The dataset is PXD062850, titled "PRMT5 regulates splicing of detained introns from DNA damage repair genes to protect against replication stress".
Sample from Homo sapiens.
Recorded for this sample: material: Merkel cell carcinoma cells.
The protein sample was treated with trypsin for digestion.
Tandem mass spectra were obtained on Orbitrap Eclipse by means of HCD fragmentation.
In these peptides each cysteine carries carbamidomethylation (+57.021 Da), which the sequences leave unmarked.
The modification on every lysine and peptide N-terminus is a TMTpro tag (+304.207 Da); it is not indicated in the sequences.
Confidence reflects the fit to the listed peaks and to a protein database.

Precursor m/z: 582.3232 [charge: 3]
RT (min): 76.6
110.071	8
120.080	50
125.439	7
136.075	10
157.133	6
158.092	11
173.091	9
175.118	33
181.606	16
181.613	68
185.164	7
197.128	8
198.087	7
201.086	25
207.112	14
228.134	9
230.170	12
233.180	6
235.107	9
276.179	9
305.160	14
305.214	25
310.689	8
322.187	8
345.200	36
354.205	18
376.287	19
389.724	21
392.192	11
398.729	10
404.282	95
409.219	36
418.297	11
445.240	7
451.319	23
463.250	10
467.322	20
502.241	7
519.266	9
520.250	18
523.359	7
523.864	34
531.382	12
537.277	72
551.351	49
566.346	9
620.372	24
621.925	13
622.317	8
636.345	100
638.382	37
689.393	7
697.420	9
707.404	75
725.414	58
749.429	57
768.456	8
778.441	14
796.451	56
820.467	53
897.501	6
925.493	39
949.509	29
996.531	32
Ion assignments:
636.345 → y5
404.282 → b1
707.404 → b4-H2O
537.277 → y4
725.414 → b4
749.429 → y6
796.451 → b5
820.467 → y7
120.080 → imm. F
551.351 → b2
925.493 → b6
638.382 → b3
409.219 → y3
175.118 → y1
996.531 → b7
949.509 → y8
305.214 → whole tag
201.086 → internal AE
620.372 → b3-H2O
376.287 → a1
520.250 → y4-NH3
305.160 → y2-NH3
207.112 → internal FS-CO
778.441 → b5-H2O
158.092 → y1-NH3
392.192 → y3-NH3
228.134 → internal VQ
173.091 → internal AE-CO
697.420 → a4
519.266 → y4-H2O
235.107 → internal FS
768.456 → a5
322.187 → y2
523.359 → a2
897.501 → a6
Top candidate: VFSSAEALVQSFR (very strong)
PTMs: only the fixed ones | Theoretical neutral mass: 1743.9480 Da | Precursor error: -0.1 ppm | Share of listed intensity explained: 73% | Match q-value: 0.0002 | Protein match: Ubiquitin-protein ligase E3A (UBE3A, Q05086) | Location: 156-168 | Protein's organism: Homo sapiens